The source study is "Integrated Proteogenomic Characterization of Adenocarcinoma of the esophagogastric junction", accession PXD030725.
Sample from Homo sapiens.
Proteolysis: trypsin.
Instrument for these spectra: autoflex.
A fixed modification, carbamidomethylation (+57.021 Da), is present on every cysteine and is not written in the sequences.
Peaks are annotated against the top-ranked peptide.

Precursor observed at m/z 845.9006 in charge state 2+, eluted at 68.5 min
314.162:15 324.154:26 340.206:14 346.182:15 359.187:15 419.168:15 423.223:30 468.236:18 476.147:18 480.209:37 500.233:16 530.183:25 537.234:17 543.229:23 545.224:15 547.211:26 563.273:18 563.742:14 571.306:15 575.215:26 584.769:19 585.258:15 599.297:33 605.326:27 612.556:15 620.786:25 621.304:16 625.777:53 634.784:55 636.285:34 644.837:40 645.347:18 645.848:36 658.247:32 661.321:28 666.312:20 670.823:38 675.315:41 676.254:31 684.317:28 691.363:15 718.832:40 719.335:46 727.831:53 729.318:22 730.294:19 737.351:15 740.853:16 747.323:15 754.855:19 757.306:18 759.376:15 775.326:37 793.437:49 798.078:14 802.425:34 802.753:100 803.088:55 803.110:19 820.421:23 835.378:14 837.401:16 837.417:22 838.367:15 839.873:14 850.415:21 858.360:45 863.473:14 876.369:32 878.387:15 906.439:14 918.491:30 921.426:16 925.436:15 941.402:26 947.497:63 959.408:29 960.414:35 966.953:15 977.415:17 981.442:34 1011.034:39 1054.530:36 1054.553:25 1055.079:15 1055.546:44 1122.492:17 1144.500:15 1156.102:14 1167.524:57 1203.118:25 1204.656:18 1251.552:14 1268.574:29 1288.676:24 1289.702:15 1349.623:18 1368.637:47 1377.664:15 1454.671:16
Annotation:
324.154 y(3)
423.223 y(4)
500.233 b(5)
571.306 a(6)
599.297 b(6)
625.777 b(11)-H2O(2+)
634.784 b(11)(2+)
675.315 b(12)-H2O(2+)
684.317 b(12)(2+)
718.832 b(13)-H2O(2+)
719.335 b(13)-NH3(2+)
727.831 b(13)(2+)
754.855 b(14)-NH3(2+)
837.401 precursor-NH3(2+)
850.415 b(8)
981.442 b(9)
1167.524 b(10)
1251.552 b(11)-NH3
1268.574 b(11)
1349.623 b(12)-H2O
1454.671 b(13)
Potential peptides: {"AIEEGVNHMWTVSAF": 0.99}
PTMs: none
Elemental formula: C76H111N19O23S
Calculated mass: 1689.7821 Da
Bonds covered: 8 of 14
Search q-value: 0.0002
Peptide ends: one end was not made by the enzyme